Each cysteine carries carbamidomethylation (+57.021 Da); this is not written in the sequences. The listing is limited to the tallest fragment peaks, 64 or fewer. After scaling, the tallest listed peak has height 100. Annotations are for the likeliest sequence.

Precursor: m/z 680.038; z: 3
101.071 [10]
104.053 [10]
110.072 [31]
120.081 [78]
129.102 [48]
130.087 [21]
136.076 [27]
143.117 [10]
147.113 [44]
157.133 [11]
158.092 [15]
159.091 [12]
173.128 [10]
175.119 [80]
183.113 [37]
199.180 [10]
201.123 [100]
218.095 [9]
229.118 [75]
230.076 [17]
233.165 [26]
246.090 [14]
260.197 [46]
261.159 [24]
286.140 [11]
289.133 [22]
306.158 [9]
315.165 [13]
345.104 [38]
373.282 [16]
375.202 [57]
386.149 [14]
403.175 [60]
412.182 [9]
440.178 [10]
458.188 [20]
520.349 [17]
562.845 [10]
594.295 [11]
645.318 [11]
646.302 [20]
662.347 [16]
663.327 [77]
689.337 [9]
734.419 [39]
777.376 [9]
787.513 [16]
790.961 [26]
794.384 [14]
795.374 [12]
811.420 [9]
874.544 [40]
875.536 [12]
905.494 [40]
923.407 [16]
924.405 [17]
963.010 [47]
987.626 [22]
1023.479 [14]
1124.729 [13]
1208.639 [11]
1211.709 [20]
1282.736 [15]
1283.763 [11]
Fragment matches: 201.12 -> a2 | 120.08 -> Imm-F | 229.12 -> b2 | 129.10 -> y1-H2O | 963.01 -> y19++ | 260.20 -> y2 | 147.11 -> y1 | 874.54 -> y8 | 905.49 -> y18++ | 734.42 -> y14++ | 345.10 -> int. DGGD | 110.07 -> Imm-H | 233.17 -> int. IF-CO | 790.96 -> y15++ | 261.16 -> int. IF | 987.63 -> y9 | 130.09 -> y1-NH3 | 646.30 -> b14-NH3++ | 1211.71 -> y11 | 458.19 -> b5 | 520.35 -> y4 | 230.08 -> int. DGG | 787.51 -> y7 | 373.28 -> y3 | 286.14 -> b3 | 101.07 -> Imm-Q | 562.85 -> y10++ | 440.18 -> b5-H2O
Best hit: IDGGDIGQASHLSGPIFILK
Posterior probability: 99%
Formula: C92H148N24O28 | Bonds covered: 14 of 19 | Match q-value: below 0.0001 | Organism: Mus musculus | Neutral mass: 2037.092 Da | Residues the ladder does not order: G4-D5, G7-A9, G14-I16

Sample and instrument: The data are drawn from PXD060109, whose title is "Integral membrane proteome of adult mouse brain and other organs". The sample was obtained from Mus musculus. Label-free quantitative proteomics of integral membrane fractions from brain and other organs of adult wild-type mice, used to compare the abundance of calcium transport systems (PMCA, NCX, SERCA) across tissues. There is one run per tissue. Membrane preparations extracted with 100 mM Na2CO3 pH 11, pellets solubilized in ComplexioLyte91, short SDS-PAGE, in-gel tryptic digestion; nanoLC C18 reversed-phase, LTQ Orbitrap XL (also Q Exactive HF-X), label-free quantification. Recorded for this sample: genotype: wild type; material: kidney; extract: integral membrane fraction (carbonate-extracted); time: adult. enzyme=trypsin.